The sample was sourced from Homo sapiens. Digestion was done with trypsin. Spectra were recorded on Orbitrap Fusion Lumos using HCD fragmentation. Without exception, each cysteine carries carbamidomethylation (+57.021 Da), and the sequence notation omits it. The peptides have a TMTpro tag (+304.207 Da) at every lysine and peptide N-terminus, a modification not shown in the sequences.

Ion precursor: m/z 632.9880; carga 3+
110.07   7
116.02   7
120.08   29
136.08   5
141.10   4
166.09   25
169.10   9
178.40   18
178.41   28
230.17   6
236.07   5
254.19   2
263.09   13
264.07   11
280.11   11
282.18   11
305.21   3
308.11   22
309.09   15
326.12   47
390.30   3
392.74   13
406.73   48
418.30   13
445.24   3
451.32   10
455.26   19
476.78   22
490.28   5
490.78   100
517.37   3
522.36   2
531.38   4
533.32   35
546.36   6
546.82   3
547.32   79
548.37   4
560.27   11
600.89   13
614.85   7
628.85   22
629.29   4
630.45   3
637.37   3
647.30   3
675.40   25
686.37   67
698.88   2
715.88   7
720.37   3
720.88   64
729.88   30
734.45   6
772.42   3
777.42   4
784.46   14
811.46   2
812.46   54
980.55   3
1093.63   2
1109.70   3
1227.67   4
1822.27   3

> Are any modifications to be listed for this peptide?
Negative.

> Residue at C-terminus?
Phenylalanine (F)

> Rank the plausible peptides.
IQEHPAIYDSICF - high, 99%

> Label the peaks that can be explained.
  490.78 b6++
  547.32 b7++
  686.37 b9++
  720.88 b10-H2O++
  812.46 b4
  406.73 b4++
  326.12 y2
  729.88 b10++
  120.08 immonium F
  675.40 b3
  166.09 y1
  628.85 b8++
  308.11 y2-H2O
  455.26 b5++
  784.46 a4
  418.30 b1
  560.27 PAIYD internal
  282.18 PAI internal
  169.10 PA internal
  110.07 immonium H
  546.36 b2
  136.08 immonium Y
  141.10 PA-CO internal
  777.42 b11-H2O++
  305.21 whole tag
  390.30 a1
  980.55 b6
  445.24 PAIY internal
  647.30 PAIYDS internal
  1093.63 b7

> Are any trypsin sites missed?
Zero missed sites.

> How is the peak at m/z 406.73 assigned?
The annotation at m/z 406.73 is b4++, which stands for the first 4 residues (IQEH), charge 2+.

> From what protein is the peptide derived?
Protein SAAL1 (SAAL1, Q96ER3), residues 177 to 189.

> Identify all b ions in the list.
b1, b2, b3, b4, b5, b6, b7, b8, b9 and b10.